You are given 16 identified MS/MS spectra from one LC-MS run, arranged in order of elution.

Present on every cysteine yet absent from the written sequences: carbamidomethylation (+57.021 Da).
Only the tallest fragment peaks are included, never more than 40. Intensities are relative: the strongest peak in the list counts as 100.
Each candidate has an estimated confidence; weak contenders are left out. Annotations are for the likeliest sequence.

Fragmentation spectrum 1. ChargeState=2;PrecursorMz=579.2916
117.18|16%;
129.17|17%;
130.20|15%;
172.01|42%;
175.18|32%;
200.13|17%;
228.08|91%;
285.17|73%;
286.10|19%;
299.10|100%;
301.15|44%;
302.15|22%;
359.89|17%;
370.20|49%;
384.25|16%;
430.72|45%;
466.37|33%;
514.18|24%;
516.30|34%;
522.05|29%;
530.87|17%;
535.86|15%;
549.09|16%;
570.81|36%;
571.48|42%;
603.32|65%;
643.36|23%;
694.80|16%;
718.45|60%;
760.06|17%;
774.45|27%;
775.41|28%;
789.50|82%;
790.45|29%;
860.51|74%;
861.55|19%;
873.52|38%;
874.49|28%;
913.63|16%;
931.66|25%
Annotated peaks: {"175.18": "y1 +R", "514.18": "y4 +TTH", "643.36": "y5 +E", "774.45": "y6 +M", "873.52": "y7 +V", "172.01": "b2 +NG", "285.17": "b3 +L", "384.25": "b4 +V"}
Peptide: NGLVMETTHR
Reliability: 99%
Mass error: +2.4 ppm | Protein's organism: Methylorubrum extorquens

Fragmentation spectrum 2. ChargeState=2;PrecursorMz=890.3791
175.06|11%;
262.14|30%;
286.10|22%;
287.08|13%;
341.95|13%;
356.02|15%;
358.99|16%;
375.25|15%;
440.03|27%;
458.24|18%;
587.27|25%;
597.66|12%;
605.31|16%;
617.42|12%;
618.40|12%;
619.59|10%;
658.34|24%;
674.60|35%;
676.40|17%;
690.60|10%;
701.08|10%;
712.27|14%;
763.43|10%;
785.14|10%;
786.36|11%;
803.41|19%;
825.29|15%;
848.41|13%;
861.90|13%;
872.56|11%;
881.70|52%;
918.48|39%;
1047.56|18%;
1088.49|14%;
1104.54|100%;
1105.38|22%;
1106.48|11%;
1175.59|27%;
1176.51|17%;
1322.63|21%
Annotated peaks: {"175.06": "y1 +R", "262.14": "y2 +S", "375.25": "y3 +I", "617.42": "y6 +GGQ", "674.60": "y7 +G", "803.41": "y8 +E", "918.48": "y9 +D", "1047.56": "y10 +E", "1104.54": "y11 +G", "1175.59": "y12 +A", "1322.63": "y13 +F", "861.90": "y19++", "286.10": "b5", "458.24": "b7 +GD", "605.31": "b8 +F", "676.40": "b9 +A", "1106.48": "b13", "786.36": "y8-NH3", "587.27": "b8-H2O", "658.34": "b9-H2O", "1088.49": "b13-H2O", "881.70": "precursor-H2O++", "1105.38": "y11 M+1", "1176.51": "y12 M+1"}
Peptide: GGGGGGDFAGEDEGGGQISR
Reliability: 99%
Mass error: -1.1 ppm | Protein's organism: Methylorubrum extorquens

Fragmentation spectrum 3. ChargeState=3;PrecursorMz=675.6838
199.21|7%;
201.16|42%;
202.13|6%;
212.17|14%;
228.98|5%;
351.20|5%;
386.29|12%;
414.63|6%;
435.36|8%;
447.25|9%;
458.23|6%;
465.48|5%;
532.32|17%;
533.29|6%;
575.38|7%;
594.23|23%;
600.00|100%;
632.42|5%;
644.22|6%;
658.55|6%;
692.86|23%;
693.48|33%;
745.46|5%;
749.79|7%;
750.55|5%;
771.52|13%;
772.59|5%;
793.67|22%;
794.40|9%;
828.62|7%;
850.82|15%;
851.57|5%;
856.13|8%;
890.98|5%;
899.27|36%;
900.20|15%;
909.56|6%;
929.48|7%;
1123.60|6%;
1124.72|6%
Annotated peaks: {"447.25": "y4", "575.38": "y5 +Q", "771.52": "y7 +PV", "386.29": "y7++", "828.62": "y8 +G", "929.48": "y9 +T", "465.48": "y9++", "692.86": "y14++", "793.67": "y16++ +SN", "850.82": "y17++ +N", "899.27": "y18++ +P", "228.98": "b2 +DL", "201.16": "a2", "772.59": "y7 M+1"}
Peptide: DLPNSNPASVTTGPVQGSRK
Reliability: 99%
Mass error: +0.4 ppm | Protein's organism: Methylorubrum extorquens

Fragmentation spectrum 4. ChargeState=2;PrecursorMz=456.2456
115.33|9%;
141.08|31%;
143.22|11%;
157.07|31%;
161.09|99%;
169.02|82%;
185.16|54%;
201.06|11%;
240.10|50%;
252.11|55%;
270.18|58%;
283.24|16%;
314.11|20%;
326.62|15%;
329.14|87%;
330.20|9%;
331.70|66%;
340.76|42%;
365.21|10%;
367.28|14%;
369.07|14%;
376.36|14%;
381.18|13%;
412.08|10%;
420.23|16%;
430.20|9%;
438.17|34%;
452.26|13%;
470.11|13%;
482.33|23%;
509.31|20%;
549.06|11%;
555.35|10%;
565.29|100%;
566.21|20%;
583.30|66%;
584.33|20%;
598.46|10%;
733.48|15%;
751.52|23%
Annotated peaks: {"161.09": "y2 +AA", "329.14": "y4 +PA", "430.20": "y5 +T", "598.46": "y7 +PA", "185.16": "b2 +IA", "314.11": "b3 +E", "482.33": "b5 +PA", "583.30": "b6 +T", "751.52": "b8 +PA", "565.29": "b6-H2O", "733.48": "b8-H2O", "157.07": "a2", "555.35": "a6", "566.21": "b6-H2O M+1", "584.33": "b6 M+1"}
Peptide: IAEPATPAAA
Reliability: 99%
Mass error: +0.7 ppm | Protein's organism: Methylorubrum extorquens

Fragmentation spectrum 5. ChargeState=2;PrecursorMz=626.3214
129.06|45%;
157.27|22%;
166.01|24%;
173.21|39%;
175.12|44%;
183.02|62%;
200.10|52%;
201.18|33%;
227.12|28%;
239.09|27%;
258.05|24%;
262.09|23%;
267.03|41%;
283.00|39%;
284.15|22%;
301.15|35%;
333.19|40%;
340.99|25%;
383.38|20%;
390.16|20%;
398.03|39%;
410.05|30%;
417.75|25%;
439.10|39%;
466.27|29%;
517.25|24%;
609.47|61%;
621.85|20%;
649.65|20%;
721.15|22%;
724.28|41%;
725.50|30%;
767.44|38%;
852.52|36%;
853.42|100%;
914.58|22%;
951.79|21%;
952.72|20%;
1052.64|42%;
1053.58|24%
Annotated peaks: {"175.12": "y1 +R", "262.09": "y2 +S", "333.19": "y3 +A", "609.47": "y5 +YL", "724.28": "y6 +D", "852.52": "y7 +Q", "1052.64": "y9 +TV", "200.10": "b2 +AQ", "301.15": "b3 +T", "417.75": "y7-H2O++", "183.02": "b2-NH3", "1053.58": "y9 M+1"}
Peptide: AQTVQDYLASR
Reliability: 99%
Mass error: +2.2 ppm | Protein's organism: Methylorubrum extorquens

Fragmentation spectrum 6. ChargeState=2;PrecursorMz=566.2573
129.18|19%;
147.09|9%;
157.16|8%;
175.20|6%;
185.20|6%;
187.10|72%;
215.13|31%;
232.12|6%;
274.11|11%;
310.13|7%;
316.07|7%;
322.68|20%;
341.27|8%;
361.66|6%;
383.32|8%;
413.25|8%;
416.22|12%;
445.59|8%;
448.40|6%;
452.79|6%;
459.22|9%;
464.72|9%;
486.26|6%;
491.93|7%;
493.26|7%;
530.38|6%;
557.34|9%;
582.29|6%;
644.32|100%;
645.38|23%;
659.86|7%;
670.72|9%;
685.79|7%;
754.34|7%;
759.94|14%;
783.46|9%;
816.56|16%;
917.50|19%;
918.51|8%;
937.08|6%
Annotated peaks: {"175.20": "y1 +R", "232.12": "y2 +G", "644.32": "y5 +PWE", "322.68": "y5++", "816.56": "y7 +GD", "917.50": "y8 +T", "459.22": "y8++", "215.13": "b2 +DV", "316.07": "b3 +T", "157.16": "y1-H2O", "530.38": "y4-NH3", "187.10": "a2", "557.34": "precursor-H2O++", "645.38": "y5 M+1", "918.51": "y8 M+1"}
Peptide: DVTGDPWEGR
Reliability: 99%
Mass error: +0.7 ppm | Protein's organism: Methylorubrum extorquens

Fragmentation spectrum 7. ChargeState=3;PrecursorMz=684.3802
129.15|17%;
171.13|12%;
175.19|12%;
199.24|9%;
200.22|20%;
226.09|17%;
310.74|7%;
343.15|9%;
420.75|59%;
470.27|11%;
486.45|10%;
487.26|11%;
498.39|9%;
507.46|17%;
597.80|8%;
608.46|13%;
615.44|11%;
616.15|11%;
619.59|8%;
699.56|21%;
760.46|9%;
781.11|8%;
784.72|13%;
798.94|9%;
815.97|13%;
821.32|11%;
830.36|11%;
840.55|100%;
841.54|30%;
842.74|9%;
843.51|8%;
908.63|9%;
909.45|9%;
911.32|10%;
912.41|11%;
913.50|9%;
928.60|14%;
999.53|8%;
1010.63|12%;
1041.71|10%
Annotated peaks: {"175.19": "y1 +R", "487.26": "y4 +AIQ", "615.44": "y5 +Q", "840.55": "y7 +PQ", "420.75": "y7++", "1010.63": "y9 +AV", "928.60": "b9", "1041.71": "b10 +I", "470.27": "y4-NH3 or y8++"}
Peptide: IKQGIDSDAIAVPQQAIQR
Reliability: 99%
Mass error: +0.8 ppm

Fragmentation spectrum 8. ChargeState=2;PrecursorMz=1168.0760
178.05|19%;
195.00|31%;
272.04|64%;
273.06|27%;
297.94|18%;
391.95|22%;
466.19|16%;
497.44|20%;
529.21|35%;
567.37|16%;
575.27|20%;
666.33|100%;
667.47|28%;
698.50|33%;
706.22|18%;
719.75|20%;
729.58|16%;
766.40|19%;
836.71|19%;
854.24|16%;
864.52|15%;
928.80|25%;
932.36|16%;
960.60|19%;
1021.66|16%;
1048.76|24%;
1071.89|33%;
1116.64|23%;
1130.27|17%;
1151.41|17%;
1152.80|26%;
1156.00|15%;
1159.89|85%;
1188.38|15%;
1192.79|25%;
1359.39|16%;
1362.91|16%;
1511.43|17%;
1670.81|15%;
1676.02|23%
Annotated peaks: {"272.04": "y2 +PR", "529.21": "y5 +AGE", "666.33": "y6 +H", "836.71": "y8 +AV", "1676.02": "y16", "195.00": "b2 +GH", "497.44": "b5 +TNS", "932.36": "y9-NH3", "1159.89": "precursor-NH3++", "667.47": "y6 M+1"}
Peptide: GHTNSYGEQGIELLAVHAGEPR
Reliability: 90%
Mass error: +0.9 ppm

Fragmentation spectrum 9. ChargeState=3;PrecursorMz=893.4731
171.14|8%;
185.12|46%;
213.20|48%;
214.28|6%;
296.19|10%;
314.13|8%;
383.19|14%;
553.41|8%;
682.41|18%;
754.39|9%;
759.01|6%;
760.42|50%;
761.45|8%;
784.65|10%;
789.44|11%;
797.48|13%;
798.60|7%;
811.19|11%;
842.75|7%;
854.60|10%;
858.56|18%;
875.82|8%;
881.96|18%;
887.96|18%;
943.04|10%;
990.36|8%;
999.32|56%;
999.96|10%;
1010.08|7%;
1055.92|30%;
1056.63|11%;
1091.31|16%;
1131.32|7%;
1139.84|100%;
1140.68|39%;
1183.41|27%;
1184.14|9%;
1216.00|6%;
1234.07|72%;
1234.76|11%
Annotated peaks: {"553.41": "y5", "797.48": "y7 +DE", "784.65": "y14++", "1055.92": "y19++", "1091.31": "y20++ +A", "1139.84": "y21++ +P", "760.42": "y21+++", "1183.41": "y22++ +S", "789.44": "y22+++", "1234.07": "y23++ +T", "213.20": "b2 +VL", "314.13": "b3 +T", "296.19": "b3-H2O", "383.19": "b4-H2O", "875.82": "b17-NH3++", "185.12": "a2", "682.41": "y6 or b7", "999.32": "y18++ or b19++", "798.60": "y7 M+1"}
Peptide: VLTSPAINVTDADRITVDDEPLPAR
Reliability: 90%
Mass error: +1.9 ppm | Protein's organism: Methylorubrum extorquens

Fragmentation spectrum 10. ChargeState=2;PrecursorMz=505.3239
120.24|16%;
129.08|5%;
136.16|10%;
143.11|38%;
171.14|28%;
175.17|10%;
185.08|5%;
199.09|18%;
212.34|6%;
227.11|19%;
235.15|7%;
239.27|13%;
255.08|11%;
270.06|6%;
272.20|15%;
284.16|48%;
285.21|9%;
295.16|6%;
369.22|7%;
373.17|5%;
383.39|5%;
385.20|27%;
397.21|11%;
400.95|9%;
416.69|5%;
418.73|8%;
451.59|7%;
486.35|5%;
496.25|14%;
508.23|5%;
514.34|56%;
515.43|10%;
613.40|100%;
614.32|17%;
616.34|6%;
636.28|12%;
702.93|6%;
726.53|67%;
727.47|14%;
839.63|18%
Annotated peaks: {"175.17": "y1 +R", "272.20": "y2 +P", "385.20": "y3 +L", "514.34": "y4 +E", "613.40": "y5 +V", "726.53": "y6 +L", "839.63": "y7 +L", "171.14": "b2 +GI", "284.16": "b3 +L", "397.21": "b4 +L", "255.08": "y2-NH3", "143.11": "a2", "369.22": "a4", "515.43": "y4 M+1", "614.32": "y5 M+1", "727.47": "y6 M+1"}
Peptide: GILLVELPR
Reliability: 99%
Mass error: +0.1 ppm

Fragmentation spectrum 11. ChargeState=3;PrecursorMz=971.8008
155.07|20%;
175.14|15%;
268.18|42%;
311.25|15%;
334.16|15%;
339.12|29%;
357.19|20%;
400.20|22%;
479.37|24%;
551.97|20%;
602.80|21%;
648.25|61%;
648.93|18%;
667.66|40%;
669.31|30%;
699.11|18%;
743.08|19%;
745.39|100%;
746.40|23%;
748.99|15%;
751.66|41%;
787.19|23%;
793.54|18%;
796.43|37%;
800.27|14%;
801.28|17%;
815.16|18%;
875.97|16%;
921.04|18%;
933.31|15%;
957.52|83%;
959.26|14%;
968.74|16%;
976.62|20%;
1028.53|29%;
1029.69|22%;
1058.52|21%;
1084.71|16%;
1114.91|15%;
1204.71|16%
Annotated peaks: {"175.14": "y1 +R", "648.25": "y6", "745.39": "y7 +P", "957.52": "y9 +PD", "1028.53": "y10 +A", "976.62": "b9", "1204.71": "b11 +VE", "602.80": "b11++", "667.66": "b12++ +E", "357.19": "y3-H2O", "751.66": "b14-H2O++", "746.40": "y7 M+1", "1029.69": "y10 M+1"}
Peptide: YGEFGHIATVEEVSVPGLAPDPGSEAER
Reliability: 90%
Mass error: -0.8 ppm | Protein's organism: Methylorubrum extorquens

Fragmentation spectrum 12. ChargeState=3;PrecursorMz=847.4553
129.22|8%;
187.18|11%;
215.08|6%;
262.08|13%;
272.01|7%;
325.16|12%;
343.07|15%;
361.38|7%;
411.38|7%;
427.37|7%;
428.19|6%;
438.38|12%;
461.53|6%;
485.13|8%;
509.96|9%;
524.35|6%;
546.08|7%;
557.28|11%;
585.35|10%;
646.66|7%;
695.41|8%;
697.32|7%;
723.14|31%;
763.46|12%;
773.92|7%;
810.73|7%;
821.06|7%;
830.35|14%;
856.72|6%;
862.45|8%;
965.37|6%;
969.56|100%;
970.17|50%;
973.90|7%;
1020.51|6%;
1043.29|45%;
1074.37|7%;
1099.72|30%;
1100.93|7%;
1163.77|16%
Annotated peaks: {"262.08": "y2 +SR", "763.46": "y16++", "821.06": "y17++ +D", "856.72": "y18++ +A", "969.56": "y20++ +PE", "646.66": "y20+++", "1043.29": "y21++ +F", "1099.72": "y22++ +L", "1163.77": "y24++ +GA", "215.08": "b2 +TL", "272.01": "b3 +G", "343.07": "b4 +A", "325.16": "b4-H2O", "585.35": "b6-H2O", "187.18": "a2"}
Peptide: TLGALFPEADAAIAGRPVAGLTADSR
Reliability: 90%
Mass error: +1.8 ppm | Protein's organism: Methylorubrum extorquens

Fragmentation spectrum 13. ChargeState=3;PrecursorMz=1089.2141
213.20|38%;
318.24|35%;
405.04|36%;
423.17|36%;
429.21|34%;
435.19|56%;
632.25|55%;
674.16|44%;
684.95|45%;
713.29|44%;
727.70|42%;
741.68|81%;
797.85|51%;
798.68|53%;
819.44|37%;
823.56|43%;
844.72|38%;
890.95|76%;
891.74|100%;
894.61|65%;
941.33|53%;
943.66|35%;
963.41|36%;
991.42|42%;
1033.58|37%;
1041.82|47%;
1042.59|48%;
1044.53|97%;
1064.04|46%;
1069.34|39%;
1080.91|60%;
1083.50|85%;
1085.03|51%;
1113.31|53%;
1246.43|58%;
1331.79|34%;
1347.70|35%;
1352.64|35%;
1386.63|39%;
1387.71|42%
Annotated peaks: {"423.17": "y3 +EFK", "823.56": "y7", "894.61": "y8 +A", "1041.82": "y9 +F", "1386.63": "y12 +TDE", "1246.43": "y22++", "1352.64": "y24++ +PD", "435.19": "b4", "1044.53": "b9", "684.95": "b12++ +NPL", "741.68": "b13++ +I", "890.95": "b16++ +IAD", "991.42": "b18++ +VT", "1113.31": "b20++ +DE", "1083.50": "precursor-H2O+++", "1387.71": "y12 M+1"}
Peptide: YGVDKPDLRNPLIIADVTDEFADDAVEFK
Reliability: 99%
Mass error: +0.4 ppm | Protein's organism: Methylorubrum extorquens

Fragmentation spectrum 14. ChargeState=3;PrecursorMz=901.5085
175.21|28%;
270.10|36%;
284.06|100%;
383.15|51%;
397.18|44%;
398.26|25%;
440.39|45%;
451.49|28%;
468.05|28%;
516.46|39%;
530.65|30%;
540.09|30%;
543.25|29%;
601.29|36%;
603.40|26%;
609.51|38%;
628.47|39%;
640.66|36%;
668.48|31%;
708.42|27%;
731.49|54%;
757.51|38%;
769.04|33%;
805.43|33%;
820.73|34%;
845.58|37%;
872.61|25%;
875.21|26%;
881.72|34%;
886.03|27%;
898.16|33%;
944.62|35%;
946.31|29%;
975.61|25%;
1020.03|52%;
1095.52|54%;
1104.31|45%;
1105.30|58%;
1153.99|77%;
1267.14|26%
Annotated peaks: {"175.21": "y1 +R", "543.25": "y5", "731.49": "y7 +TS", "944.62": "y9 +NV", "1104.31": "y21++", "1153.99": "y22++ +V", "1267.14": "y24++ +IL", "284.06": "b3 +GLI", "397.18": "b4 +L", "708.42": "b14++", "270.10": "y2-H2O", "975.61": "b10-H2O"}
Peptide: GLILVGIDVIDGHLTEINVTSPTGIR
Reliability: 90%
Mass error: +0.8 ppm | Protein's organism: Methylorubrum extorquens

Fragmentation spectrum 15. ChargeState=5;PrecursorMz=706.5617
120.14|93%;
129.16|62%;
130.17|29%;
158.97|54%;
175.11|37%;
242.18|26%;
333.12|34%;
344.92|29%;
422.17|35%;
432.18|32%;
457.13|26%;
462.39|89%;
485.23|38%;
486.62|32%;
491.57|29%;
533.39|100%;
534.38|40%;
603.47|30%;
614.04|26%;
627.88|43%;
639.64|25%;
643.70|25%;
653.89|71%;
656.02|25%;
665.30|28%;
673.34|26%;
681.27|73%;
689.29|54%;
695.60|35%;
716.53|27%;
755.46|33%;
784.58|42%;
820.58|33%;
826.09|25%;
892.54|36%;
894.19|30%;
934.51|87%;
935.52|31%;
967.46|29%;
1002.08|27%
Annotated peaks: {"175.11": "y1 +R", "333.12": "y3 +AS", "462.39": "y4 +E", "533.39": "y5 +A", "689.29": "y7 +GV", "934.51": "y10 +GST", "755.46": "y14++", "485.23": "b5", "681.27": "b7 +PV", "784.58": "b17-H2O++", "120.14": "imm. F", "158.97": "imm. W", "534.38": "y5 M+1", "935.52": "y10 M+1"}
Peptide: SGLKVPVLSLGTATFGGTDAFFQNWGSTGVAEASR
Reliability: 90%
Mass error: +1.0 ppm

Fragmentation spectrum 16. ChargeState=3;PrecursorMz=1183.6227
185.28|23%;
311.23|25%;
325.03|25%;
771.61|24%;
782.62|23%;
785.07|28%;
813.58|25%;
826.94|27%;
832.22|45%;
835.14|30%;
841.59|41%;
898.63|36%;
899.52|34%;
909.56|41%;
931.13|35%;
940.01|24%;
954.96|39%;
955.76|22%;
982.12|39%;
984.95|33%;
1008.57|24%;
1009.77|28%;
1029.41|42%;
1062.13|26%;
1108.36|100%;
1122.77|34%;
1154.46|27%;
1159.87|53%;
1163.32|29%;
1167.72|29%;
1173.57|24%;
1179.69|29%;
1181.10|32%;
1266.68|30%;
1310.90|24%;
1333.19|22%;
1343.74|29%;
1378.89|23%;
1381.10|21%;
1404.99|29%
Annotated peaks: {"909.56": "y9", "1008.57": "y10 +V", "1378.89": "y14", "771.61": "y15++ +Y", "785.07": "y23+++", "1333.19": "y26++ +ALK", "1310.90": "b12", "898.63": "b17++", "954.96": "b18++ +I", "1179.69": "b11-NH3"}
Peptide: DIPNVSEEALKNLDEAGIVYIGAEVHAGDILVGK
Reliability: 90%
Mass error: +1.5 ppm | Protein's organism: Methylorubrum extorquens

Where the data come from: The origin of the sample is Methylorubrum extorquens PA1. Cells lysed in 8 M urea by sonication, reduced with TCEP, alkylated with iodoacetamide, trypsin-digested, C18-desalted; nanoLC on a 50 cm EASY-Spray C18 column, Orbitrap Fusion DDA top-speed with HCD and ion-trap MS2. Sample details: strain: PA1; material: bacterial cells. The protease here was trypsin. Setup: Orbitrap Fusion, HCD. The fragment scans are low resolution (about ±0.5 m/z).